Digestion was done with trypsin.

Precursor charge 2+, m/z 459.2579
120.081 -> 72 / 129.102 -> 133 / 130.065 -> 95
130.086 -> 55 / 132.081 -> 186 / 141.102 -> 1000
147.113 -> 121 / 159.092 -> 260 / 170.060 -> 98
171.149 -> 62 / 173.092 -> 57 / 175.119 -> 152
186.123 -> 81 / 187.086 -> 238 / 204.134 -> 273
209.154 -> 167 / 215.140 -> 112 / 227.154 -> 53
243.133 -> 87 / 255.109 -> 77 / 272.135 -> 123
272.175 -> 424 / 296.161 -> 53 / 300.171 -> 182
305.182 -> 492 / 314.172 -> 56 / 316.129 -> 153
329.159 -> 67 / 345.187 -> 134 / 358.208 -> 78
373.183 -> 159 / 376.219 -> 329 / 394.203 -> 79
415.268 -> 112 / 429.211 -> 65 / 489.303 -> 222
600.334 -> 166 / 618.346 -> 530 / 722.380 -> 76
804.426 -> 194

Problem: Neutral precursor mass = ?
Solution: 916.501 Da = 2 × (m/z − 1.00728).

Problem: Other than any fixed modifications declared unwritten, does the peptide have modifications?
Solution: No, nothing to report.

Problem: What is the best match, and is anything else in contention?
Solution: LWEIATGK (very strong)

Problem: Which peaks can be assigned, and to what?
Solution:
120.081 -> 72 [unknown] / 129.102 -> 133 [y1-H2O] / 130.065 -> 95 [unknown]
130.086 -> 55 [y1-NH3] / 132.081 -> 186 [unknown] / 141.102 -> 1000 [unknown]
147.113 -> 121 [y1] / 159.092 -> 260 [immonium W] / 170.060 -> 98 [unknown]
171.149 -> 62 [unknown] / 173.092 -> 57 [internal-AT] / 175.119 -> 152 [unknown]
186.123 -> 81 [y2-H2O] / 187.086 -> 238 [unknown] / 204.134 -> 273 [y2]
209.154 -> 167 [unknown] / 215.140 -> 112 [internal-EI-CO] / 227.154 -> 53 [unknown]
243.133 -> 87 [internal-EI] / 255.109 -> 77 [unknown] / 272.135 -> 123 [unknown]
272.175 -> 424 [a2] / 296.161 -> 53 [internal-EIA-H2O] / 300.171 -> 182 [b2]
305.182 -> 492 [y3] / 314.172 -> 56 [internal-EIA] / 316.129 -> 153 [internal-WE]
329.159 -> 67 [unknown] / 345.187 -> 134 [unknown] / 358.208 -> 78 [y4-H2O]
373.183 -> 159 [unknown] / 376.219 -> 329 [y4] / 394.203 -> 79 [y7-NH3^2]
415.268 -> 112 [unknown] / 429.211 -> 65 [b3] / 489.303 -> 222 [y5]
600.334 -> 166 [y6-H2O] / 618.346 -> 530 [y6] / 722.380 -> 76 [unknown]
804.426 -> 194 [y7]

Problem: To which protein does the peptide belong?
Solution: Guanine nucleotide binding protein (PTSG_01790, F2TYZ1, Salpingoeca rosetta), residues 90 to 97.

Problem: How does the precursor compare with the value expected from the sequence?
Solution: The theoretical m/z is 459.2582, which gives an error of -0.6 ppm.

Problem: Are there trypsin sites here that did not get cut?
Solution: No missed sites.